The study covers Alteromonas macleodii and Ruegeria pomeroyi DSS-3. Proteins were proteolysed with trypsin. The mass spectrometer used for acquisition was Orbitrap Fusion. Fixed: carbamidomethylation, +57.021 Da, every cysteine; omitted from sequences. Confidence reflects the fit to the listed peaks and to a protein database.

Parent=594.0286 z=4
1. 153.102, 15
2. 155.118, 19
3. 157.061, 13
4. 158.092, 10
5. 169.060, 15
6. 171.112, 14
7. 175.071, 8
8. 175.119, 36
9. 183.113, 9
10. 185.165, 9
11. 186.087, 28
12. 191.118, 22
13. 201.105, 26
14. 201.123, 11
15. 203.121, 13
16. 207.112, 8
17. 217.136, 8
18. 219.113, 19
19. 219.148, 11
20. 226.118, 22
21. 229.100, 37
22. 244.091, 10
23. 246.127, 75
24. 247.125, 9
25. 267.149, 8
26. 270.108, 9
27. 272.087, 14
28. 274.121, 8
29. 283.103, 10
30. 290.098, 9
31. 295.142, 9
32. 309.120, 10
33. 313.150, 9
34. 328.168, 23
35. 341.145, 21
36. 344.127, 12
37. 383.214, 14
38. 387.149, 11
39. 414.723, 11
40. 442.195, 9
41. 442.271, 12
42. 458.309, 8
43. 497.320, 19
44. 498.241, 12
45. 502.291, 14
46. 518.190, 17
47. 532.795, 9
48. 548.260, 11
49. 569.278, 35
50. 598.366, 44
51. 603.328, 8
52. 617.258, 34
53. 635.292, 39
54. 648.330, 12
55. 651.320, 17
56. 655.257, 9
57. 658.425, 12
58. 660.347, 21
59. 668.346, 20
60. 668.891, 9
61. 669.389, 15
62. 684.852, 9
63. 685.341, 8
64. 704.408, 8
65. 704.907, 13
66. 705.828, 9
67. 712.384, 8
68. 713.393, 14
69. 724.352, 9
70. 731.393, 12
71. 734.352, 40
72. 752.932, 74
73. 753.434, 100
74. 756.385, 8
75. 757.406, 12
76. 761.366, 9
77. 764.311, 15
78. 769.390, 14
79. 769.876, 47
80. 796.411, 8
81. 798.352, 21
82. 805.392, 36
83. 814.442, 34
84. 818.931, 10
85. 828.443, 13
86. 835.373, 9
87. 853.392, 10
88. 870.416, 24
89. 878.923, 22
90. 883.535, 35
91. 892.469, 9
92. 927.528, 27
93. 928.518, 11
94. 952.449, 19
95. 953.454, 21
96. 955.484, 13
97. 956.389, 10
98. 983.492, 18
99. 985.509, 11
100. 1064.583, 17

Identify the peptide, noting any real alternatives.
SSDPMVFAAGDCAHLTDTPRPK 99%

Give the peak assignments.
497.320 -> y4; 598.366 -> y5; 713.393 -> y6; 814.442 -> y7; 927.528 -> y8; 1064.583 -> y9; 532.795 -> y9²⁺; 648.330 -> y11²⁺; 734.352 -> y13²⁺; 769.876 -> y14²⁺; 805.392 -> y15²⁺; 878.923 -> y16²⁺; 175.071 -> b2; 290.098 -> b3; 387.149 -> b4; 518.190 -> b5; 617.258 -> b6; 761.366 -> y14-NH3²⁺; 870.416 -> y16-NH3²⁺; 157.061 -> b2-H2O; 272.087 -> b3-H2O; 244.091 -> AGD internal; 328.168 -> PMV internal; 344.127 -> DPM internal